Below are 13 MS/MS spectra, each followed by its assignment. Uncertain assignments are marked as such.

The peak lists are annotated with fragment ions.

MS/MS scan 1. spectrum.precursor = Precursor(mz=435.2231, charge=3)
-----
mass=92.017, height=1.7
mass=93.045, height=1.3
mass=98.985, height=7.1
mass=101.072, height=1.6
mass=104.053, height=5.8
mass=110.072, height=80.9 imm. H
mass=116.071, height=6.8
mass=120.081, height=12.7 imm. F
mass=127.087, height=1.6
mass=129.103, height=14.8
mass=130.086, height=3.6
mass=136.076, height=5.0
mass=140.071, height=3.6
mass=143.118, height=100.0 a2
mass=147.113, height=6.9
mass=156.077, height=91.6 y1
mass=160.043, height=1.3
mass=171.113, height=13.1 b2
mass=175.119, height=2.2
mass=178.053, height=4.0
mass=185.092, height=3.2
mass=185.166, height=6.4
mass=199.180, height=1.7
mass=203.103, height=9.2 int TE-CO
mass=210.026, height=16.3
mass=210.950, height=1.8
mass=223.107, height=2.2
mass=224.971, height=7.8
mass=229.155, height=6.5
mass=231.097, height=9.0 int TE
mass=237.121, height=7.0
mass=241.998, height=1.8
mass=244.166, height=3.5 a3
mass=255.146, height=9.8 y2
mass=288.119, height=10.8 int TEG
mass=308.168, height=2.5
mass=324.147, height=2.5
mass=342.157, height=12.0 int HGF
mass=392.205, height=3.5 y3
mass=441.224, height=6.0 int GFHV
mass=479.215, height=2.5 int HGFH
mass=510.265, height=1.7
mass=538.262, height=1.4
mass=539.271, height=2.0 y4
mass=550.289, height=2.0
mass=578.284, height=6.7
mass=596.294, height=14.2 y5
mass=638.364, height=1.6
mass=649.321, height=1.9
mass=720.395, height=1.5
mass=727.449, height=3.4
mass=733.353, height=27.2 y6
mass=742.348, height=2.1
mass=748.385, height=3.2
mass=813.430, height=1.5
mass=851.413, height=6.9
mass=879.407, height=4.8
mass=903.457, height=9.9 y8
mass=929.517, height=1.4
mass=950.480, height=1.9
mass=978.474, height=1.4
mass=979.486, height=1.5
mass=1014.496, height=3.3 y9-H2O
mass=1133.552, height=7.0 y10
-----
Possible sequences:
#1 GLTEGLHGFHVH | 99%

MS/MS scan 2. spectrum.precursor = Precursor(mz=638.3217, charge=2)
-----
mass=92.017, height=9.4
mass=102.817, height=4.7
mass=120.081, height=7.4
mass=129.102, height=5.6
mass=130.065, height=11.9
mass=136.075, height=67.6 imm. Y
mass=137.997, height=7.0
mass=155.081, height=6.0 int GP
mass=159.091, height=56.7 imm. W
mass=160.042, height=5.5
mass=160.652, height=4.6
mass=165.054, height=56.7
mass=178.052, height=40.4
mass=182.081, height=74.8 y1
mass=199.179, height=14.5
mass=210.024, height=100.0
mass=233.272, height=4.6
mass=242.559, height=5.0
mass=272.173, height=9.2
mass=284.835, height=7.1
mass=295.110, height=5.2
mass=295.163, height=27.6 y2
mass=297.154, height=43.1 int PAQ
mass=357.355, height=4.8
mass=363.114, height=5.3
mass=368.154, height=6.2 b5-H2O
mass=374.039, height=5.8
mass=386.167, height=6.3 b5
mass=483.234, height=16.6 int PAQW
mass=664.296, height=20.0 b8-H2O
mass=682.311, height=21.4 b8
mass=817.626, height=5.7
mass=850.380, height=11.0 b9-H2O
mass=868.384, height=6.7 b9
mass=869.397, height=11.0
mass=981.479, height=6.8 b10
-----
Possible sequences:
#1 SGPGSPAQWLLY | 90%

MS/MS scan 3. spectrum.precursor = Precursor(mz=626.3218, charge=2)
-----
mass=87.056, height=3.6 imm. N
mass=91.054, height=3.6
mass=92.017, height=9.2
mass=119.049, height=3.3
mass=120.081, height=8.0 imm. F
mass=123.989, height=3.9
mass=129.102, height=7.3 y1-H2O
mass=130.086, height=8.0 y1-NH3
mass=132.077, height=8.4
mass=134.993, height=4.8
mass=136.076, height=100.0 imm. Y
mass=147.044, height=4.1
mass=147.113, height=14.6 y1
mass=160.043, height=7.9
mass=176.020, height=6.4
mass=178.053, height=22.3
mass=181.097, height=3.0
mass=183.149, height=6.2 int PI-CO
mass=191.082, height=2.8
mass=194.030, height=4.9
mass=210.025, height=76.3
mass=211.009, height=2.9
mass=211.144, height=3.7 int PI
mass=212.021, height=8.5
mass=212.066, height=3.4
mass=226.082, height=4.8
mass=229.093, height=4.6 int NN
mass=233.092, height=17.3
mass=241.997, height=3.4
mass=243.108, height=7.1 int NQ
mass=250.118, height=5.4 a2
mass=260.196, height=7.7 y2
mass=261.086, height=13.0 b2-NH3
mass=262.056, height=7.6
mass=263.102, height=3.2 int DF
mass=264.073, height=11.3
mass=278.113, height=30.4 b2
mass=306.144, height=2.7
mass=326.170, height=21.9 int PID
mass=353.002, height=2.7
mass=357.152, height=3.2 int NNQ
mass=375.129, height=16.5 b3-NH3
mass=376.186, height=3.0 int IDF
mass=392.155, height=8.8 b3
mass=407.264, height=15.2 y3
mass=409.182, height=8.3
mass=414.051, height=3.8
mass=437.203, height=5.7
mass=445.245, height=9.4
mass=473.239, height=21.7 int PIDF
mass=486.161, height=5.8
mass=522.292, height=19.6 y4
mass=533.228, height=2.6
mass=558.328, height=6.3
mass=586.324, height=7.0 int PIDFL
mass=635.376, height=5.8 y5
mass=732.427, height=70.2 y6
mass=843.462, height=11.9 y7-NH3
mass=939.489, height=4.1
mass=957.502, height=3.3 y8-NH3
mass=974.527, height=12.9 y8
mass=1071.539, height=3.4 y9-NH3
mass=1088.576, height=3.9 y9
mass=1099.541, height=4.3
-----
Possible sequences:
#1 YNNQPIDFLK | 99%

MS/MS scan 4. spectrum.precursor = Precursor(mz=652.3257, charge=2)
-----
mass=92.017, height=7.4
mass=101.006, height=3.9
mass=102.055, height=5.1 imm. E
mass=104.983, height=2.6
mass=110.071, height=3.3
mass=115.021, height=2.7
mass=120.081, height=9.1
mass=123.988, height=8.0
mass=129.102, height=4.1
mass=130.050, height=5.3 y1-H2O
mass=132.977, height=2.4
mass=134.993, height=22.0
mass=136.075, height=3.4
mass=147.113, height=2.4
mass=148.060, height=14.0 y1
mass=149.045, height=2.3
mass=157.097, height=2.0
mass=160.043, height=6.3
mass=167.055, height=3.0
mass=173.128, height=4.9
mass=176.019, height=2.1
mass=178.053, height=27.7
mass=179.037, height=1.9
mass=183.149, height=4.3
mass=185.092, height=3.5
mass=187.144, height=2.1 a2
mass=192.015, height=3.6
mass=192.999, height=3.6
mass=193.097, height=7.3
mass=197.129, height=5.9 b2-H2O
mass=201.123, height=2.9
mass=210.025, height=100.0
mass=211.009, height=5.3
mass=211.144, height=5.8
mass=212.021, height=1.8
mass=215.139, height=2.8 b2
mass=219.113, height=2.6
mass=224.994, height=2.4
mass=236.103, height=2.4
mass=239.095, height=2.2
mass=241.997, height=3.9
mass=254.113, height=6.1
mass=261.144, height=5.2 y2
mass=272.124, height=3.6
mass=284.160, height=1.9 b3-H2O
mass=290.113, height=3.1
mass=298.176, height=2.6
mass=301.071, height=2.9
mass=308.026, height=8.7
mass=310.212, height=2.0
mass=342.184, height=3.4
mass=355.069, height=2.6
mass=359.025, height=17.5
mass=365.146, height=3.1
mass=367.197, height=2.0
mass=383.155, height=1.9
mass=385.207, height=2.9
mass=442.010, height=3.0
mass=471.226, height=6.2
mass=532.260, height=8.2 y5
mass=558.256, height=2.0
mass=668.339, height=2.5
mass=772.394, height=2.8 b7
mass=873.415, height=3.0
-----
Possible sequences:
#1 ITSPLMEPSSIE | 75%

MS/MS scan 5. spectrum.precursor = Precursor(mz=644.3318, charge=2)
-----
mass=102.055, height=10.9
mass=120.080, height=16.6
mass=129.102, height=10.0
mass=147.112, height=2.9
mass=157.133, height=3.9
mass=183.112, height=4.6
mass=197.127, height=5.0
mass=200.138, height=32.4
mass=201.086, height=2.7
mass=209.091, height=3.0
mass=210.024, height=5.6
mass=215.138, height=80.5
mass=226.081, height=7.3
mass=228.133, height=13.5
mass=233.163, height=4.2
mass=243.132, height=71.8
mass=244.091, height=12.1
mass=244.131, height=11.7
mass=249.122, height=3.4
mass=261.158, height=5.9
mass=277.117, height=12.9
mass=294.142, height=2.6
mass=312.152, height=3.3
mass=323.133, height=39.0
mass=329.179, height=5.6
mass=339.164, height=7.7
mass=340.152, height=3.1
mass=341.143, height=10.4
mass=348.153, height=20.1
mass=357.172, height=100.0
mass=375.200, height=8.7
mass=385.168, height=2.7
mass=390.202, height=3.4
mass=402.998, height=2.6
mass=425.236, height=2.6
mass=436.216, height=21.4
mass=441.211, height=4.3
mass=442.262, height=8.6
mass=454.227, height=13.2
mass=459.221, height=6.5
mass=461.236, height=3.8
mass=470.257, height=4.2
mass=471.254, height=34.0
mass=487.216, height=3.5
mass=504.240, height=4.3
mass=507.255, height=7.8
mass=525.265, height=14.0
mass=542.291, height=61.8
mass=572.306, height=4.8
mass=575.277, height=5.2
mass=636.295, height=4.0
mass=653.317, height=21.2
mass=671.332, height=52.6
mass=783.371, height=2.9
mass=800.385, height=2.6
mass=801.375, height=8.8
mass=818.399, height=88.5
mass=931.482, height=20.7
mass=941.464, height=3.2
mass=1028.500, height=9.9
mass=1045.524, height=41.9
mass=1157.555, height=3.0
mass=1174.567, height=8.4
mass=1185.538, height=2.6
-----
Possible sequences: unidentified

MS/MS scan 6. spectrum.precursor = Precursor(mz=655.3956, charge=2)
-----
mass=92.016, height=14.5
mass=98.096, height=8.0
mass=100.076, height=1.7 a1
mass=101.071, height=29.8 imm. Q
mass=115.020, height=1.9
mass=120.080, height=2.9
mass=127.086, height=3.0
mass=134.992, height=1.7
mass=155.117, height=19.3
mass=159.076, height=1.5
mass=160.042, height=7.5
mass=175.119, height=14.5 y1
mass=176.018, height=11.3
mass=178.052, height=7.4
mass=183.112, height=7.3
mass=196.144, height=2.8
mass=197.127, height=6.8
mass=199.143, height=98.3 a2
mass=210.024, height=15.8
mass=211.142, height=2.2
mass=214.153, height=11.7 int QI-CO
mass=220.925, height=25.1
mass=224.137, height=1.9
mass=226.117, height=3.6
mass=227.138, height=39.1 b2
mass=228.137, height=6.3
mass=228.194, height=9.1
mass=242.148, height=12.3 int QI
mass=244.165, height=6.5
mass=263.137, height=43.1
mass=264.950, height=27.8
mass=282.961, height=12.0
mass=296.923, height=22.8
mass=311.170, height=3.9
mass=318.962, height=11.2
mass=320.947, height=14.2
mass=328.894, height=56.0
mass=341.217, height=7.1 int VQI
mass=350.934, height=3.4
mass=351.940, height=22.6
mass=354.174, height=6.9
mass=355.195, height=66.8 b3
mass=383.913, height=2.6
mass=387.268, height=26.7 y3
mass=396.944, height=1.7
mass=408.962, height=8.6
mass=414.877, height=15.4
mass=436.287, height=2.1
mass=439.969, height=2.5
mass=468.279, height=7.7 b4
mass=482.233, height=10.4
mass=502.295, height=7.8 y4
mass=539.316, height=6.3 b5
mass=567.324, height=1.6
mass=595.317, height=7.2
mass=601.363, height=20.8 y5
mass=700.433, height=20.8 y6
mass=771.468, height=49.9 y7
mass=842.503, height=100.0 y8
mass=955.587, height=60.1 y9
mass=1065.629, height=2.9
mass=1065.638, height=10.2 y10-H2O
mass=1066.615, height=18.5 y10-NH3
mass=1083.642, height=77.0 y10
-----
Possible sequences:
#1 [+26.0157]-TVQIAAVVDVIR | 65%

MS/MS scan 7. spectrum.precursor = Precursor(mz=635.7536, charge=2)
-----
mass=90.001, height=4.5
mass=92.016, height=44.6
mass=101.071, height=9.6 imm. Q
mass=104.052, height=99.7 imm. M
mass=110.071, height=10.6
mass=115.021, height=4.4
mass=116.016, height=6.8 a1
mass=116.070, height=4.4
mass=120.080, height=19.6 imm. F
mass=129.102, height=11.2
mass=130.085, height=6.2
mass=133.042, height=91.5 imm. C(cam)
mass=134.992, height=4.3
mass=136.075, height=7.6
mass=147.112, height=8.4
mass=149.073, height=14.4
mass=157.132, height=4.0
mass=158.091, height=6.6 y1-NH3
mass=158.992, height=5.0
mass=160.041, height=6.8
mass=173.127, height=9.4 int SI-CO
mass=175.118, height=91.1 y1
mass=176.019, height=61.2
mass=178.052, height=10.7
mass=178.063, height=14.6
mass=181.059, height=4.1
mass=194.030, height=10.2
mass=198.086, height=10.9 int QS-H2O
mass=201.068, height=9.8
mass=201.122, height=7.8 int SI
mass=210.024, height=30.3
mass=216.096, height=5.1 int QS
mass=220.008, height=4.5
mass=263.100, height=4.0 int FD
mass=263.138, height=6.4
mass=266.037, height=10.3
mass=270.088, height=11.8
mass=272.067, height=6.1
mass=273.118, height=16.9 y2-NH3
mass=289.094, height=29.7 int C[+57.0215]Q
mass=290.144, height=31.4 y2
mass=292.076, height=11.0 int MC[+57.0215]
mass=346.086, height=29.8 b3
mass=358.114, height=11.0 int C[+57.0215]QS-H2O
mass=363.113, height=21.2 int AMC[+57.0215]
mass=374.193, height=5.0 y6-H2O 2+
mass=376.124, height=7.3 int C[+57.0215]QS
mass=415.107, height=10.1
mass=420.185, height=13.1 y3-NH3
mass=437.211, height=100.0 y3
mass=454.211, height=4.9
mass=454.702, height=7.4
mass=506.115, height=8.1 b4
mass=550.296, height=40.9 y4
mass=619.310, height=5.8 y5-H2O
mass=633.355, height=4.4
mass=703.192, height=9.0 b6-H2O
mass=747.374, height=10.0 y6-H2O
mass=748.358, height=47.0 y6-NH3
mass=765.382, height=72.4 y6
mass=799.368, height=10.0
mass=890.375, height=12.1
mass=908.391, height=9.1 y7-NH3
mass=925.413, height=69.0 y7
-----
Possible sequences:
#1 C[+39.9949]AMC[+57.0215]QSIFDR | 70%

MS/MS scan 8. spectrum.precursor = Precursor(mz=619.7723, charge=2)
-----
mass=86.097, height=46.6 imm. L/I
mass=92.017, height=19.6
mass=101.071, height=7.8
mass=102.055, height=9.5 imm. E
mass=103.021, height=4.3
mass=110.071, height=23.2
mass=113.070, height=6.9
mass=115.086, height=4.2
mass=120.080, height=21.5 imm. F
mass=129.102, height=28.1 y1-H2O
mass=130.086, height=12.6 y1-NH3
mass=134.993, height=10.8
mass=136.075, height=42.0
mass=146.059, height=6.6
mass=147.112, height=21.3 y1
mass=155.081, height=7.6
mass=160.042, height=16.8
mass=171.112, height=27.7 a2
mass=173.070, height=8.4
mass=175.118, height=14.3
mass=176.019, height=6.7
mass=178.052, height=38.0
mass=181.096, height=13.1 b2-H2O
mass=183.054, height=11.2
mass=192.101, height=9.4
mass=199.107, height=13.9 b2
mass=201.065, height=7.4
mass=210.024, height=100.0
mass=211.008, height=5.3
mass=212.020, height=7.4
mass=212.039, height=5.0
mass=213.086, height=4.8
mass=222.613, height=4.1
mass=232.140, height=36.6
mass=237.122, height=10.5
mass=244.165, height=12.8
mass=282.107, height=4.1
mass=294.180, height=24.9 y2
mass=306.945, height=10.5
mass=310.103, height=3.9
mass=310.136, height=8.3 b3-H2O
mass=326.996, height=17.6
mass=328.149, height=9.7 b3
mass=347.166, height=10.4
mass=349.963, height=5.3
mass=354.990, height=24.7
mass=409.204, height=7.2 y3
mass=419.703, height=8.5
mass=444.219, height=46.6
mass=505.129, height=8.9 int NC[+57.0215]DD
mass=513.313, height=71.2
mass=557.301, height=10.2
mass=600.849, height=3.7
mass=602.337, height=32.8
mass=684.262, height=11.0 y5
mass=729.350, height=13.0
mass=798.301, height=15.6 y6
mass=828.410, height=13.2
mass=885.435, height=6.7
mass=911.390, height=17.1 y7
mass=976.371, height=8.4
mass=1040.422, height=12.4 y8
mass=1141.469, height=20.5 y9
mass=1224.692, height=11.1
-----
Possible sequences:
#1 PTELNC[+57.0215]DDFK | 99%

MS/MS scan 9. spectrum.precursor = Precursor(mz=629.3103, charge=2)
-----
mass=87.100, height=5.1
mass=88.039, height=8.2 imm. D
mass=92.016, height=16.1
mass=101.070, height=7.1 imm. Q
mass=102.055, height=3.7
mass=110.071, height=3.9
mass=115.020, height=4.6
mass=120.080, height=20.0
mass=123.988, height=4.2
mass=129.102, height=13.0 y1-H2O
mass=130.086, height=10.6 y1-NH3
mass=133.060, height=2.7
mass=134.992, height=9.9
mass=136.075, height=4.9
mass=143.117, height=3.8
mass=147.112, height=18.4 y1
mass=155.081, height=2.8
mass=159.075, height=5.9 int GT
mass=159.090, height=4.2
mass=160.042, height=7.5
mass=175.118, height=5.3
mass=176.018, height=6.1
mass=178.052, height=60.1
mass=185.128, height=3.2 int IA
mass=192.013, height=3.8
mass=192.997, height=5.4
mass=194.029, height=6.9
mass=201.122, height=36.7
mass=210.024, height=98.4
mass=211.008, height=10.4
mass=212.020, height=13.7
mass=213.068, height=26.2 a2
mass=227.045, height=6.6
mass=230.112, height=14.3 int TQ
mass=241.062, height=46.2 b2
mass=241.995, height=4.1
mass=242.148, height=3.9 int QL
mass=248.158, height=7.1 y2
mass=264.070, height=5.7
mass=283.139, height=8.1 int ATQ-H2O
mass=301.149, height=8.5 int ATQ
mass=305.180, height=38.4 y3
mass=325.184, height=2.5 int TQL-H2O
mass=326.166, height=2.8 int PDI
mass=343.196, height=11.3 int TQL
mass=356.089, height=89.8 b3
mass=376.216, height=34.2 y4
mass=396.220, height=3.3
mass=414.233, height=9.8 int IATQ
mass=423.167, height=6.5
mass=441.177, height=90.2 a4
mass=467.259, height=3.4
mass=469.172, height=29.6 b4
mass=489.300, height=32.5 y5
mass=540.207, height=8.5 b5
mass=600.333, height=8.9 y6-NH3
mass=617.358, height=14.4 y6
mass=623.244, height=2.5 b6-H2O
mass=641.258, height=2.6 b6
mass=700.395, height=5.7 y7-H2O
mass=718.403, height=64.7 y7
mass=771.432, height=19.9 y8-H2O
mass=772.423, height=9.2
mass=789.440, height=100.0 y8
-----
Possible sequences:
#1 C[+39.9949]PDIATQLAGTK | 75%

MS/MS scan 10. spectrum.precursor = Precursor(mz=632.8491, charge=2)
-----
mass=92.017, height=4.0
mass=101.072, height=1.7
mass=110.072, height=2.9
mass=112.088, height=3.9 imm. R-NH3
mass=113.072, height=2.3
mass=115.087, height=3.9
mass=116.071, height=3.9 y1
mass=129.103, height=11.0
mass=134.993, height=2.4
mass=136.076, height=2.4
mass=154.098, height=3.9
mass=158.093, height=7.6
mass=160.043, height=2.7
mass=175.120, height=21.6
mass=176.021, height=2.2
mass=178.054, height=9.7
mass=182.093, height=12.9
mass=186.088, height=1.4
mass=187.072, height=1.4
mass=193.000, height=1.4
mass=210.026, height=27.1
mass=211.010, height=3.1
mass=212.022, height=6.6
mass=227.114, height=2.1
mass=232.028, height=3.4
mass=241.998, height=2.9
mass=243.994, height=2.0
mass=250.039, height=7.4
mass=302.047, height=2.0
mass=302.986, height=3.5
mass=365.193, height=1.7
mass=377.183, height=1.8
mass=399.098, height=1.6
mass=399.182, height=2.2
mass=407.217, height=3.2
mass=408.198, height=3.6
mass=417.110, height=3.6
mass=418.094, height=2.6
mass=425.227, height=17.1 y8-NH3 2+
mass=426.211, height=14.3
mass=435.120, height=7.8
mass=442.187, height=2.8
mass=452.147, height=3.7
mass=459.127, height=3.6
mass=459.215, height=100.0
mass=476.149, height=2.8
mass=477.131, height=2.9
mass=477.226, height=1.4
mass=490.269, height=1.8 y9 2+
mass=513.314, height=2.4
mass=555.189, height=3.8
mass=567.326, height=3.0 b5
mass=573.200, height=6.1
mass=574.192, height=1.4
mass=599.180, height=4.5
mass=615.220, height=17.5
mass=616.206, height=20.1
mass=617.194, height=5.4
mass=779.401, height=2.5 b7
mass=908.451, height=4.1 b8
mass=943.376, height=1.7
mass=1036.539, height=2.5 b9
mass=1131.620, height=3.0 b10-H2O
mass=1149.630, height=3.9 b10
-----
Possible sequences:
#1 Q[+0.9840]RLPAPDEKIP | 55%

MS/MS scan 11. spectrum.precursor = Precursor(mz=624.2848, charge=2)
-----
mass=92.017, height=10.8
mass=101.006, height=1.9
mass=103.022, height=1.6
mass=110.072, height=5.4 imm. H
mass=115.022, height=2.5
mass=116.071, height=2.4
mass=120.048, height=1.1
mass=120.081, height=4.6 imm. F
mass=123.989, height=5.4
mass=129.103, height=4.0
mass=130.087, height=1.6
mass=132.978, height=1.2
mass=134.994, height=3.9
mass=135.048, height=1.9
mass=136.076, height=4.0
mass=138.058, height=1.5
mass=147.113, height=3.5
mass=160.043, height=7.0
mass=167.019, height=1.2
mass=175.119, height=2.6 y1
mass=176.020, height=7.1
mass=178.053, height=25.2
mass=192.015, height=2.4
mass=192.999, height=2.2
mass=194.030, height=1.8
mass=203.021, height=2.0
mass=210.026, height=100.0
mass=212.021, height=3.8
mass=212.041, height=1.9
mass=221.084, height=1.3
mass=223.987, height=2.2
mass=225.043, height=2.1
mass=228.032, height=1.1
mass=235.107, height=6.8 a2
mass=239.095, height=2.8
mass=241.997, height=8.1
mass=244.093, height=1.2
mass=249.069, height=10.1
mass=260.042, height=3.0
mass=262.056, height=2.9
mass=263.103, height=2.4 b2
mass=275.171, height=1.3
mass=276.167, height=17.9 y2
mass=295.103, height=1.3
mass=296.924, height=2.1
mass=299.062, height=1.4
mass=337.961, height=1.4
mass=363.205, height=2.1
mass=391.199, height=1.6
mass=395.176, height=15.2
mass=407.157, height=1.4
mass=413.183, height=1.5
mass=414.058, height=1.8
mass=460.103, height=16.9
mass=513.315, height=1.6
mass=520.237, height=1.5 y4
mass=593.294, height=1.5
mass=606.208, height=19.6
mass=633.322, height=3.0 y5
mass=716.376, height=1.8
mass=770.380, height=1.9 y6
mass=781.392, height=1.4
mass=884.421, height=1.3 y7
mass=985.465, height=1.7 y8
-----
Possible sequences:
#1 DFTNHLEDTR | 90%

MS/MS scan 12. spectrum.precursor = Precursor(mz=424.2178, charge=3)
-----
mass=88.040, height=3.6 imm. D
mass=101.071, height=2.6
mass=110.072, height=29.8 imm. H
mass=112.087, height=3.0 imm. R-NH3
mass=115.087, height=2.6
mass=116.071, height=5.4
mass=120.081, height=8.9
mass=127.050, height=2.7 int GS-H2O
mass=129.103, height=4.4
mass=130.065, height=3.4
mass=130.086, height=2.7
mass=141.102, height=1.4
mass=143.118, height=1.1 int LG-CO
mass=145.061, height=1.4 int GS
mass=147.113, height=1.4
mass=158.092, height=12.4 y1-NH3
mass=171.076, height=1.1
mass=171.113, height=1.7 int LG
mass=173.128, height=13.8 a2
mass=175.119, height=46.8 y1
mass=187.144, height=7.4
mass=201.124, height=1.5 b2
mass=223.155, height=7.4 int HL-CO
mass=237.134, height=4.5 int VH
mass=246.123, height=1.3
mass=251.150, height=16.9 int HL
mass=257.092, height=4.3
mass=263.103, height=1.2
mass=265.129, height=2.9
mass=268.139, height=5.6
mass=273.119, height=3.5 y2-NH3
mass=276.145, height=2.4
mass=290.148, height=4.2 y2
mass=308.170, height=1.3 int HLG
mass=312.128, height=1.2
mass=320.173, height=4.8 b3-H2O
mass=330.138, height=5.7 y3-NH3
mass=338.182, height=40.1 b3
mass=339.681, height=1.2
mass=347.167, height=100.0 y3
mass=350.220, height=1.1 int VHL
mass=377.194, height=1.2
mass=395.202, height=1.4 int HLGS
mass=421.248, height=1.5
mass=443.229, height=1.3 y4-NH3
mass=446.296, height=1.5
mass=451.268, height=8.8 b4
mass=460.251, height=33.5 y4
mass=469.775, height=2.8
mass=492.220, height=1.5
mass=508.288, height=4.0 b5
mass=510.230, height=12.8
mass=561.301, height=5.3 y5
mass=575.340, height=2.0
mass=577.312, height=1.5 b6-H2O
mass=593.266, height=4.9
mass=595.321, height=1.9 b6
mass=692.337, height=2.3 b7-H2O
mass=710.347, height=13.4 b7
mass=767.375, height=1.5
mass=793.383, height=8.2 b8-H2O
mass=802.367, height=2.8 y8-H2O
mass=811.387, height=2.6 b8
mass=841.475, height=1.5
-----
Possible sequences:
#1 TVHLGSDTLGDR | 99%

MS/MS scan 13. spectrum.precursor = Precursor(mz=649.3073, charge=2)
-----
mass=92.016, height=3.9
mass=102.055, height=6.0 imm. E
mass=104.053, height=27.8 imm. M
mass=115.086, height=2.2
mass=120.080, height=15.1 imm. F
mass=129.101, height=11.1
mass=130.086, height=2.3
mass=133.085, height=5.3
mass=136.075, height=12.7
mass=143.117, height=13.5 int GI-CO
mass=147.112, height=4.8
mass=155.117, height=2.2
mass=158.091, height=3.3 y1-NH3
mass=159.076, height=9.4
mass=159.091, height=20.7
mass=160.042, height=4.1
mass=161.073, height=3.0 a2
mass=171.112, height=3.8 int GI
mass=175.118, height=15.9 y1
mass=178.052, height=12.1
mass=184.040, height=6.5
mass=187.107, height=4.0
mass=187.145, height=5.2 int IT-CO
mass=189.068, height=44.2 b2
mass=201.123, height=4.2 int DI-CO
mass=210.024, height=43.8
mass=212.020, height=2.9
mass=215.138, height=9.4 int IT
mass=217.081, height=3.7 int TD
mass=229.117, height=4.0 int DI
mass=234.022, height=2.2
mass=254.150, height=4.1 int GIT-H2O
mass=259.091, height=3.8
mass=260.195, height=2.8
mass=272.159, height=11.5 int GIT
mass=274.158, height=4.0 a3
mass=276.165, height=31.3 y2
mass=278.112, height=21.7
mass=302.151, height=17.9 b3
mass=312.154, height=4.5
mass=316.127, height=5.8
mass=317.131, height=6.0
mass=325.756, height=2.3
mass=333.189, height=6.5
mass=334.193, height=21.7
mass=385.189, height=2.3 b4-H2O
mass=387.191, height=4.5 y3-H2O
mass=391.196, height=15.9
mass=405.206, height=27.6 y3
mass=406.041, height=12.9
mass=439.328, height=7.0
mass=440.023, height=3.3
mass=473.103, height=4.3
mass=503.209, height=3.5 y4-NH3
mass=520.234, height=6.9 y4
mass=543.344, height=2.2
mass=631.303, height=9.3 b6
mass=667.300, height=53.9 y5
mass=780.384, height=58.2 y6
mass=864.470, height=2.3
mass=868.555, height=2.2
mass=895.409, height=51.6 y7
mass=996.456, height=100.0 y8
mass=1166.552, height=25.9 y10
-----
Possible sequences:
#1 MGITDIFDETR | 99%

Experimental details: This sample is of Homo sapiens origin. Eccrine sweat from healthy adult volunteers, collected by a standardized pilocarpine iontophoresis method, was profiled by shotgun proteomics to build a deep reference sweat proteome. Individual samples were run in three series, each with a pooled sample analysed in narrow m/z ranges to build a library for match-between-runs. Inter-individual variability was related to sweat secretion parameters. The digest was prepared with trypsin. Tandem mass spectra were obtained on Q Exactive Plus. Note that fragments of known charge are reported as if singly charged.